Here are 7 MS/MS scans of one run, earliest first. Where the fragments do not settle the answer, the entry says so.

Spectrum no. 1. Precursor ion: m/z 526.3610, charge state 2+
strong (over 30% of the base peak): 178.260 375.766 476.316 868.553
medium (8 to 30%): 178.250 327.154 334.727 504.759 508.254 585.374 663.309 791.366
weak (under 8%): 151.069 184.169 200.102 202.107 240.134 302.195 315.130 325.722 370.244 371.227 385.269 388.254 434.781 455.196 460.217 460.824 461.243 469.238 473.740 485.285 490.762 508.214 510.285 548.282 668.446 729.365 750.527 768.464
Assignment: no confident match

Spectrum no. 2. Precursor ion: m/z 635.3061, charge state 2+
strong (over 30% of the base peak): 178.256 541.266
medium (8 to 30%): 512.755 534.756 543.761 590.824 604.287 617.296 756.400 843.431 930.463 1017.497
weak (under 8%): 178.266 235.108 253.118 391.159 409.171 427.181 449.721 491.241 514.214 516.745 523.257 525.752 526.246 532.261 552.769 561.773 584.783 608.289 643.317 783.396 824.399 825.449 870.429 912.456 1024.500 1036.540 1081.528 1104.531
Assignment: TSGPGSRISSSSF
ID confidence: firm, 99%
Also possible: -
Chemical formula: C52H84N16O21
Monoisotopic mass: 1268.5997 Da
Precursor mass error: -1.6 ppm
Explained intensity: 49%
Peak identities: 253.118 -> y2, 427.181 -> y4, 514.214 -> y5, 783.396 -> y7, 870.429 -> y8, 1024.500 -> y10, 512.755 -> y10²⁺, 1081.528 -> y11, 541.266 -> y11²⁺, 584.783 -> y12²⁺, 643.317 -> b7, 756.400 -> b8, 843.431 -> b9, 930.463 -> b10, 1017.497 -> b11, 1104.531 -> b12, 552.769 -> b12²⁺, 235.108 -> y2-H2O, 409.171 -> y4-H2O, 532.261 -> y11-H2O²⁺, 912.456 -> b10-H2O, 543.761 -> b12-H2O²⁺

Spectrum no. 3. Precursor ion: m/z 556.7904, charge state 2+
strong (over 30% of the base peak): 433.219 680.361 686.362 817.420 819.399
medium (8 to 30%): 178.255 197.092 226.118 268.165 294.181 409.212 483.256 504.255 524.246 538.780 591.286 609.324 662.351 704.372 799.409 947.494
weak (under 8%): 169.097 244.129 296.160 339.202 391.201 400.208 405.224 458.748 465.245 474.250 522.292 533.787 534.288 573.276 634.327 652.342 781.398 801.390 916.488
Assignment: FERASDKLF
ID confidence: tentative, 55%
Also possible: FERASDLKF (speculative, 35%)
The order of two neighbouring residues is in doubt.
Peak identities (best match): 522.292 -> y4, 609.324 -> y5, 680.361 -> y6, 483.256 -> y8²⁺, 433.219 -> b3, 504.255 -> b4, 591.286 -> b5, 947.494 -> b8, 474.250 -> b8²⁺, 296.160 -> y5-H2O²⁺, 662.351 -> y6-H2O, 573.276 -> b5-H2O, 465.245 -> b8-H2O²⁺, 405.224 -> a3

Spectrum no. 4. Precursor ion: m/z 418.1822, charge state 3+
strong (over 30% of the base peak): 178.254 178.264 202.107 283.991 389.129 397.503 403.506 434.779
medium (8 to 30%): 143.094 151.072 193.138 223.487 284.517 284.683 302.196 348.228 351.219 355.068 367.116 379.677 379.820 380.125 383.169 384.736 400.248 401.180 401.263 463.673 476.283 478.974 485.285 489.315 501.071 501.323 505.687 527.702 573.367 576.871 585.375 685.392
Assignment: unassigned

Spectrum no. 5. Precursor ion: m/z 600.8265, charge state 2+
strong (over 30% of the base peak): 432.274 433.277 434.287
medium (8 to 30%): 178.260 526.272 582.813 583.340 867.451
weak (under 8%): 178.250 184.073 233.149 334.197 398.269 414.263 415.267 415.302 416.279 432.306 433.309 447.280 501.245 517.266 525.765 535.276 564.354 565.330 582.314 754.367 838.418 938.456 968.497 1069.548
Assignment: RTWFYITTI
ID confidence: fair, 80%
Also possible: -
Peak identities: 233.149 -> y2, 334.197 -> y3, 447.280 -> y4, 754.367 -> b5, 867.451 -> b6, 968.497 -> b7, 1069.548 -> b8, 535.276 -> b8²⁺, 526.272 -> b8-H2O²⁺

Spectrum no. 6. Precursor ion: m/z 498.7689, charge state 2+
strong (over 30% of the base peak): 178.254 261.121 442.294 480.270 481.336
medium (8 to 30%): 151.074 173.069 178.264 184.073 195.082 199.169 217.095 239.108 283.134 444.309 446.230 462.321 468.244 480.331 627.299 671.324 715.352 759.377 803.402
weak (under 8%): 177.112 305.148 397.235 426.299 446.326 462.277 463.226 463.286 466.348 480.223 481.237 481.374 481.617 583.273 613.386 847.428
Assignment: not identified

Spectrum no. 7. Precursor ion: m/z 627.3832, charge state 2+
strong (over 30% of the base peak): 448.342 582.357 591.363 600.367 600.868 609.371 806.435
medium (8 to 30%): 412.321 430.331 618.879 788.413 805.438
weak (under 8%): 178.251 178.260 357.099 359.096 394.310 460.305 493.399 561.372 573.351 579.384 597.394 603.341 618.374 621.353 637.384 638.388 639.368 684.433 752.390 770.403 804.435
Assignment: not identified

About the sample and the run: The sample was taken from Homo sapiens. Immunopeptidomics atlas of medulloblastoma: HLA class I and class II peptides were immunoprecipitated from tumors of patients and sequenced by LC-MS/MS to find tumor-associated antigens, compared against a benign immunopeptidome database and integrated with transcriptomic and epigenetic data. Each tumor gives HLA class I and, for some, class II eluates, often with repeated injections. Conditions of this sample: material: brain tumor tissue; clinical group: medulloblastoma; extract: HLA class I immunoprecipitation (W6/32). A protease was not used on the sample before the peptides were measured. Which instrument and fragmentation? Orbitrap Fusion Lumos and CID.